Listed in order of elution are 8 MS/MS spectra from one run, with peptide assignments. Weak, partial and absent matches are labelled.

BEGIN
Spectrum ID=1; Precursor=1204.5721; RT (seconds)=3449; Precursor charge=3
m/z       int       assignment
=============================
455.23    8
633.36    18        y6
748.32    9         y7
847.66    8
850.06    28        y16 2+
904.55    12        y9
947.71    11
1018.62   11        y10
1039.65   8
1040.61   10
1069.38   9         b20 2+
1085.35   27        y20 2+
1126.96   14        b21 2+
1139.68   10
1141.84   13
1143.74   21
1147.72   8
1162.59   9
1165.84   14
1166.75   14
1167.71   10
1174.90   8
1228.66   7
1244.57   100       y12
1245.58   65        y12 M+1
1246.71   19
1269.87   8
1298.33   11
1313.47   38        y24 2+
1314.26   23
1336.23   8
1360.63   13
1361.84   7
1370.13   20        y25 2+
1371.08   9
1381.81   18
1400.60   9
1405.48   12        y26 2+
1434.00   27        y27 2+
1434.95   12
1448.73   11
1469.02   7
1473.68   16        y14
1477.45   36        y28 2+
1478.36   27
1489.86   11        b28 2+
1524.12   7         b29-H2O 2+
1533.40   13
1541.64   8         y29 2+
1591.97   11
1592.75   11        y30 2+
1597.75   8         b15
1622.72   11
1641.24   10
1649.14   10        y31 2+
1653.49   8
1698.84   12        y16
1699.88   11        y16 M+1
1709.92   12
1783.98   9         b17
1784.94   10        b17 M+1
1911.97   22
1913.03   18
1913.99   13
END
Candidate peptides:
  SPENTQSGALSQQIRGEQ(deam)PQNDPENGVDSQLSAK picked at isotope +1	0.25
  SPENTQSGALSQQIRGEQPQNDPEN(deam)GVDSQLSAK picked at isotope +1	0.20
  SPENTQSGALSQQIRGEQPQ(deam)NDPENGVDSQLSAK picked at isotope +1	0.15
  SPENTQSGALSQQ(deam)IRGEQPQNDPENGVDSQLSAK picked at isotope +1	0.10
Neutral mass: 3610.694 Da (M+1 peak)

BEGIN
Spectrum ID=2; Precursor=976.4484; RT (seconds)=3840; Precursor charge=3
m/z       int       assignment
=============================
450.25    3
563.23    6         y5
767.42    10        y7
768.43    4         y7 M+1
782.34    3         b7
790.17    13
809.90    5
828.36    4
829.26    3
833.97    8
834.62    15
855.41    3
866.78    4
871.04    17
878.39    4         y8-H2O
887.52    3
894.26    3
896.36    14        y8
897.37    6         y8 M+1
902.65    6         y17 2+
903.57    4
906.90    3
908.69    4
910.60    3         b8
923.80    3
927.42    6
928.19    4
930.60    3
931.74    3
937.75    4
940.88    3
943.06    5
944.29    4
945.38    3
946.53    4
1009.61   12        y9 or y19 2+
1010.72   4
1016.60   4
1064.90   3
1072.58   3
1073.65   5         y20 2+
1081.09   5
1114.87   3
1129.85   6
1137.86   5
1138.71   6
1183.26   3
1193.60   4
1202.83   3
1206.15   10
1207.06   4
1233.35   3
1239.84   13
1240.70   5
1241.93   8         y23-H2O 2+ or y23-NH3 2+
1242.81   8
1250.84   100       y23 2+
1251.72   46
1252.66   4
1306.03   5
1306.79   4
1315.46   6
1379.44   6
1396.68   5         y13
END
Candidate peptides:
  VAEQPQEQITANEASGNEIEGFSNSQK plus a sodium ion in place of a proton (+21.982 Da), site not determined	0.90
Neutral mass: 2926.323 Da

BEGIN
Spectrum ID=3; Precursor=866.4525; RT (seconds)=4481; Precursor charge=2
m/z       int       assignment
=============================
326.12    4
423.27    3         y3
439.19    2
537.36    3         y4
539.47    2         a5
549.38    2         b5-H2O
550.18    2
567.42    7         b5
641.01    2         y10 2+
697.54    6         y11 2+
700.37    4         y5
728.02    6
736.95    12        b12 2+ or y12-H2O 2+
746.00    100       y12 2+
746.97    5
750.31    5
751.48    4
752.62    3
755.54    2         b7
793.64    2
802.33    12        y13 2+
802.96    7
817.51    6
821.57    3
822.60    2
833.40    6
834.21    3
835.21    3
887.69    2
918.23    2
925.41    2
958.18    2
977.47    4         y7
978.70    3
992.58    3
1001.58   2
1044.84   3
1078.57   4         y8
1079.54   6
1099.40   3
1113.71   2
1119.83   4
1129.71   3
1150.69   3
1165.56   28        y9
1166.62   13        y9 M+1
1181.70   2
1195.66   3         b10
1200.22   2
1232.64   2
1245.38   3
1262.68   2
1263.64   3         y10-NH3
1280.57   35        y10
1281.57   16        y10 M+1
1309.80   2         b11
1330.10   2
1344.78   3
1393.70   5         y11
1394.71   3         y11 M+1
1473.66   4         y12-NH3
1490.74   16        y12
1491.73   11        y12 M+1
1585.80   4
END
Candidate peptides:
  KLPLN(deam)STNYYNYLK	0.99
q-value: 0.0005; Neutral mass: 1730.890 Da; Stretches of unproven order: N8-Y9, Y12-K14

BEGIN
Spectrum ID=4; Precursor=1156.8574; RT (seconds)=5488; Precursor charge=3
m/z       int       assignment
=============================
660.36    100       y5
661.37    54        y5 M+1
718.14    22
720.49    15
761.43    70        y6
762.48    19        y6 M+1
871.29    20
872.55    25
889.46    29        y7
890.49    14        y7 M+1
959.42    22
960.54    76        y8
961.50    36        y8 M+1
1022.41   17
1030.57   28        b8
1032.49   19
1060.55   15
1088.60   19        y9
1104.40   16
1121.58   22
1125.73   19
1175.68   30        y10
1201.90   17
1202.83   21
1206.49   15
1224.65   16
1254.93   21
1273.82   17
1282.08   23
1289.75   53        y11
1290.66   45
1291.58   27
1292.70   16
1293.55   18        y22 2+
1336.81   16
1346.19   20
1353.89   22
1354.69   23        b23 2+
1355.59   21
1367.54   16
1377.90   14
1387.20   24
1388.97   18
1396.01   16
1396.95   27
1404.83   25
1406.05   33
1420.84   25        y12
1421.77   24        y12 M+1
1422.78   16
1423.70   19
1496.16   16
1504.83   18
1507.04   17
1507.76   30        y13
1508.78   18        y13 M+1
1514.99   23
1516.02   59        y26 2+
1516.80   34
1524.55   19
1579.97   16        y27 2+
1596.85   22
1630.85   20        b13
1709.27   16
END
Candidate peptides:
  FYKPTVFFGNWENEN(deam)SSMNSQAQTPTWEK	0.45
  FYKPTVFFGNWEN(deam)ENSSMNSQAQTPTWEK	0.20
  FYKPTVFFGN(deam)WENENSSMNSQAQTPTWEK	0.15
  FYKPTVFFGNWENENSSMN(deam)SQAQTPTWEK	0.10
The fragments leave the site open.
Neutral mass: 3467.550 Da

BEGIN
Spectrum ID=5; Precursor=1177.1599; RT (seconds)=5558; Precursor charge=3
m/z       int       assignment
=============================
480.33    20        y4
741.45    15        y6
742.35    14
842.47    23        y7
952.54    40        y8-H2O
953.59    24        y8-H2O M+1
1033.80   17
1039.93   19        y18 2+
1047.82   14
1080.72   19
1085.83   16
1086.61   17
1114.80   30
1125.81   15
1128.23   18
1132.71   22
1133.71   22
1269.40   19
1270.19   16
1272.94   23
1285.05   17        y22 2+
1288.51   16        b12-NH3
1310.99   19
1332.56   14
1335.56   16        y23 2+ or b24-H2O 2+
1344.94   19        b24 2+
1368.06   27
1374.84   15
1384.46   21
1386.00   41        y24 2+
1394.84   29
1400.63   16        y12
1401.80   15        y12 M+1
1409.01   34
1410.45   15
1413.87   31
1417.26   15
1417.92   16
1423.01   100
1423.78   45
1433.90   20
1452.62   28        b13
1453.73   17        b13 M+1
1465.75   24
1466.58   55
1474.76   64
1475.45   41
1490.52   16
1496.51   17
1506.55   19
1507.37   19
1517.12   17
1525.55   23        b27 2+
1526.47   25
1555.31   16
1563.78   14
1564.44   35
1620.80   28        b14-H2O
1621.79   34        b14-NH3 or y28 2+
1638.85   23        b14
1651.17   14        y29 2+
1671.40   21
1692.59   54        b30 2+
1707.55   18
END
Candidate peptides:
  TQGTENQTTDN(deam)NFWSESTSDLSDQTNFDFAK	0.40
  TQGTENQTTDNN(deam)FWSESTSDLSDQTNFDFAK	0.40
The fragments leave the site open.
Neutral mass: 3528.458 Da

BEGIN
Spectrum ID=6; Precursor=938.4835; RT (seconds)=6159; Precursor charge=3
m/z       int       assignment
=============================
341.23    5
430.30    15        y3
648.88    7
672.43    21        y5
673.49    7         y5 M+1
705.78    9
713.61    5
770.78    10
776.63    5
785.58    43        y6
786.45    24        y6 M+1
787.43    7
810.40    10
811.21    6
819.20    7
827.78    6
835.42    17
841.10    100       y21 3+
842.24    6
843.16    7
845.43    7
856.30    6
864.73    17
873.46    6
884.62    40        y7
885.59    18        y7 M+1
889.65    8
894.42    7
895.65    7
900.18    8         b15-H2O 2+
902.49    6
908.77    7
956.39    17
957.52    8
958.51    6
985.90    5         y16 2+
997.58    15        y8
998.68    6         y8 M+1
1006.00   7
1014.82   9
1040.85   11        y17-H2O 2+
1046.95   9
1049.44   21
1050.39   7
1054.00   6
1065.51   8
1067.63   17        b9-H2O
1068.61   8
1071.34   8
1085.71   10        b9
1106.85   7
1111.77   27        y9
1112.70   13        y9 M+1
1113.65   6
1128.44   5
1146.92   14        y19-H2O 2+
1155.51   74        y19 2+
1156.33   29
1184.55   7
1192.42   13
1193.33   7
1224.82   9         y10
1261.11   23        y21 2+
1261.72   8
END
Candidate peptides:
  EYPNPN(deam)QKLPEN(deam)YLNLVLNQPWK	0.40
  EYPN(deam)PNQKLPEN(deam)YLNLVLNQPWK	0.15
  EYPNPN(deam)QKLPENYLN(deam)LVLNQPWK	0.10
  EYPNPNQ(deam)KLPEN(deam)YLNLVLNQPWK	0.05
The fragments leave the site open.
Neutral mass: 2812.429 Da

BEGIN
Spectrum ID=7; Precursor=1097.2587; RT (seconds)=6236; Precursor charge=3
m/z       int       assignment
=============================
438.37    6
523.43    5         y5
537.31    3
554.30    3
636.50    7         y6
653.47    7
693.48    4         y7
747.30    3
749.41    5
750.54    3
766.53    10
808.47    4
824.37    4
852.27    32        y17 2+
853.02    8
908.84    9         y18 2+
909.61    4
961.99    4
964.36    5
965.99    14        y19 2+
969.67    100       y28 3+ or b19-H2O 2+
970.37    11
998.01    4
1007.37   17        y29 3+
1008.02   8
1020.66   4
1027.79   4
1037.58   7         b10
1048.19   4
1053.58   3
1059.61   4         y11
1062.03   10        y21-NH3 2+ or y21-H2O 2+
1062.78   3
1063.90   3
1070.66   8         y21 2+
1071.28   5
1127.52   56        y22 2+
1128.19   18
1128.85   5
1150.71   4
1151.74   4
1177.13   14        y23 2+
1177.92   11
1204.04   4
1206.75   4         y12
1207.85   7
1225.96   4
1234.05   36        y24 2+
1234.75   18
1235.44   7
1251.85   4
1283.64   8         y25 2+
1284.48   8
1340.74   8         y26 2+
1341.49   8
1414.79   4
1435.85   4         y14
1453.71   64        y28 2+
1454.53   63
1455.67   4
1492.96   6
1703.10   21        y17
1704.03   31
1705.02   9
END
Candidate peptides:
  GNVIPENVN(deam)VLPINIPIGTQFSHAAGIAYAAK	0.45
  GNVIPEN(deam)VNVLPINIPIGTQFSHAAGIAYAAK	0.35
The fragments leave the site open.
Neutral mass: 3288.754 Da

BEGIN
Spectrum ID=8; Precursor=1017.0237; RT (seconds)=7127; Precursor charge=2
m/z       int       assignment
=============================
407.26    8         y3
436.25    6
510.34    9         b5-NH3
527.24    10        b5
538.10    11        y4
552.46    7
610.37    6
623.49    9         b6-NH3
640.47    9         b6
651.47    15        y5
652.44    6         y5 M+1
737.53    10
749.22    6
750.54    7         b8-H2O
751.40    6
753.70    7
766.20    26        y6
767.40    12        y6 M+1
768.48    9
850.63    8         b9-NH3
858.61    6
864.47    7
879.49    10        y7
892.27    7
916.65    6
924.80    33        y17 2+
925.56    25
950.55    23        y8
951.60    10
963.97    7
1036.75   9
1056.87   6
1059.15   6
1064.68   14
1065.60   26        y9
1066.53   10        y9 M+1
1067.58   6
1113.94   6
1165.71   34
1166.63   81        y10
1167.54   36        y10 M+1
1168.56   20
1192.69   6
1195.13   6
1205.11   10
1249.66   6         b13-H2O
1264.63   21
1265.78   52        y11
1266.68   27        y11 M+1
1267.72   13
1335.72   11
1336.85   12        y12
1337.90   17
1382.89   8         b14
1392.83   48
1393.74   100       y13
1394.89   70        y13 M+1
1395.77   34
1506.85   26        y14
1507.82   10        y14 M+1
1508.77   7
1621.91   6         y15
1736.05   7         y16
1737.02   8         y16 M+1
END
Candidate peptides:
  IALNN(deam)IGAVTN(deam)ALDLMMEK	0.55
  IALN(deam)NIGAVTN(deam)ALDLMMEK	0.40
The fragments leave the site open.
Neutral mass: 2032.033 Da

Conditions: The study covers Mesomycoplasma hyopneumoniae 232 and Mycoplasma feriruminatoris. Conditions of this sample: strain: 232; material: cells; medium: Hayflick medium without glucose with 0.5% sodium pyruvate; time: 48 h growth. Protease for the digest: trypsin. Fragmentation: CID; instrument: LTQ Orbitrap Velos. Expect fragment mass errors of up to 0.5 m/z.